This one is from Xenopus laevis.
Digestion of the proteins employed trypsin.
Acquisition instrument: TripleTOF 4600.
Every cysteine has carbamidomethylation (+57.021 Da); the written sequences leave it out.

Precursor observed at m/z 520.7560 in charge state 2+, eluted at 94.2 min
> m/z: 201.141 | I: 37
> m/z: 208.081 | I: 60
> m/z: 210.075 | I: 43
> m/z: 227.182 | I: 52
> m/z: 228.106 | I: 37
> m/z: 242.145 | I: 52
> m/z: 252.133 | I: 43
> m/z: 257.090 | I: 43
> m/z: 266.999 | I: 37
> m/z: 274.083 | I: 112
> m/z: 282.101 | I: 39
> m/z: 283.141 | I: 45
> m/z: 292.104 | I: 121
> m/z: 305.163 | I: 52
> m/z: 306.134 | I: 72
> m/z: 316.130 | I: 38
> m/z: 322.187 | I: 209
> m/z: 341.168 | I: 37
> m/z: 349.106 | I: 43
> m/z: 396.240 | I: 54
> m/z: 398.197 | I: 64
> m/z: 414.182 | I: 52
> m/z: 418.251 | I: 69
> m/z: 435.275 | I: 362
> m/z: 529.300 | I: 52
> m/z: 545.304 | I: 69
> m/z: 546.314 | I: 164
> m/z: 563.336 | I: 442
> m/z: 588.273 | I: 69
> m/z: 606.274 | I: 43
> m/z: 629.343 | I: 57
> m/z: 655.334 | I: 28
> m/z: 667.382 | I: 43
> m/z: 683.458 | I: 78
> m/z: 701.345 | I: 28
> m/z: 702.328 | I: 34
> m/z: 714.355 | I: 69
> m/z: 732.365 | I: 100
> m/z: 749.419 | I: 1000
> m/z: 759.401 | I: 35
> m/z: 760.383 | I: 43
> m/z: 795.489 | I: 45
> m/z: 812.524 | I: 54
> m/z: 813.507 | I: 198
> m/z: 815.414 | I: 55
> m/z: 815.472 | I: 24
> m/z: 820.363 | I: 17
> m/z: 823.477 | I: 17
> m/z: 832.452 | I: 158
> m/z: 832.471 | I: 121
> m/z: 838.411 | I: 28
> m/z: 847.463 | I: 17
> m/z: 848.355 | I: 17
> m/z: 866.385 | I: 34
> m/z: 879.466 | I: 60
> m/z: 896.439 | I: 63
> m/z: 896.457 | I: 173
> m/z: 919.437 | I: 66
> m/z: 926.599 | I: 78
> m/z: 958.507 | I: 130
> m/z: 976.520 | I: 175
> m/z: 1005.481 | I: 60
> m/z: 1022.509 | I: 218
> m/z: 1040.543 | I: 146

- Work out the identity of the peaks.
  749.42 -> y5+ | 563.34 -> y4+ | 435.28 -> y3+ | 322.19 -> y2+ | 546.31 -> y4-NH3+ | 832.45 -> y6-CH4SO+ | 274.08 -> b3-H2O+ | 418.25 -> y3-NH3+ | 896.44 -> y6+ | 305.16 -> y2-NH3+ | 414.18 -> b4-CH4SO+ | 866.39 -> b7+

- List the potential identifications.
  GSM(ox)WQLFR - 99%

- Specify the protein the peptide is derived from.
  NADH dehydrogenase [ubiquinone] 1 alpha subcomplex subunit 12 (XELAEV_18021220mg, A0A974DAY5), residues 23 to 30.

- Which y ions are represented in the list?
  y2, y3, y4, y5 and y6.

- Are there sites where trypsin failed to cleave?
  Zero.